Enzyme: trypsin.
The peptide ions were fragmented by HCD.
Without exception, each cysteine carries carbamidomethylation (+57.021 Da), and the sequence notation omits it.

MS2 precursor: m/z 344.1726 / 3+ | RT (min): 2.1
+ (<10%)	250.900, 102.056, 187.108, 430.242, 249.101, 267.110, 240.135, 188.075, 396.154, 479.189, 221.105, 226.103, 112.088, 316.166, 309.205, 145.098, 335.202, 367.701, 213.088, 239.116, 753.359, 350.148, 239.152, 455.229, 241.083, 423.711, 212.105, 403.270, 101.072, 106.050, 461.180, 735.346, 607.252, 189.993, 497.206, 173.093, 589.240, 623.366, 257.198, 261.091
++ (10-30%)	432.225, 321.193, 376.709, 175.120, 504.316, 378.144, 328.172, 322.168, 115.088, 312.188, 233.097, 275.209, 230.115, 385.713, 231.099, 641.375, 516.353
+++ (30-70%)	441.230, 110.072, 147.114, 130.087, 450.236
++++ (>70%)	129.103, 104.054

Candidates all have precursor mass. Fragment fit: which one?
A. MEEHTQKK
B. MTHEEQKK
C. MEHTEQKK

The peptide is MEEHTQKK (A).

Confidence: 0.99
Marked peaks: y1 147.114, y2 275.209, y3 403.270, y4 504.316, y5 641.375, y5²⁺ 321.193, y6²⁺ 385.713, y7²⁺ 450.236, b2 261.091, y1-H2O 129.103, y1-NH3 130.087, y2-H2O 257.198, y5-H2O 623.366, y5-H2O²⁺ 312.188, y6-H2O²⁺ 376.709, y7-H2O²⁺ 441.230, a2 233.097, internal-TQ-H2O 212.105, internal-HT-H2O 221.105, internal-TQ 230.115, internal-HT 239.116, internal-EH-H2O 249.101, internal-EH 267.110, internal-EEH-H2O 378.144, internal-EEH 396.154, imm. Q 101.072, imm. E 102.056, imm. M 104.054, imm. H 110.072